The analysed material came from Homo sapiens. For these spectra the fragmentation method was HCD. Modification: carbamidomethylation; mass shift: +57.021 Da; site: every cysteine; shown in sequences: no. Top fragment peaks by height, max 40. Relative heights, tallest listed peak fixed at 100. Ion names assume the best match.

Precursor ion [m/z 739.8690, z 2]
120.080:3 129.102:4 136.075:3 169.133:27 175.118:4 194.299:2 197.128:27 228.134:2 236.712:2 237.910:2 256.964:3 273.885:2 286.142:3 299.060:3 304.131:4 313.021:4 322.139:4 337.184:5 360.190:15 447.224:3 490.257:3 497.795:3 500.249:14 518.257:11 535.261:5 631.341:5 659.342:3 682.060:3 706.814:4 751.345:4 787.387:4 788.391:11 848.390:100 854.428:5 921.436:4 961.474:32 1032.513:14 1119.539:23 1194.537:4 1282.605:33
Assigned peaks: 136.075 imm Y, 169.133 a2, 175.118 y1, 197.128 b2, 322.139 internal-YSA, 360.190 b3, 447.224 b4, 500.249 b5-H2O, 518.257 b5, 535.261 y4, 631.341 b6, 751.345 y6, 848.390 y7, 961.474 y8, 1032.513 y9, 1119.539 y10, 1282.605 y11
Best candidate: PVYSALPSEMQTR - very strong, 99%
Mass error: -0.0 ppm
Intensity explained: 79%
Cleavages seen: 8 of 12
From protein: ATP-dependent RNA helicase DHX8 (DHX8, Q14562)
Residues: 811-823
Taxon: Homo sapiens
Observed mass: 1477.723 Da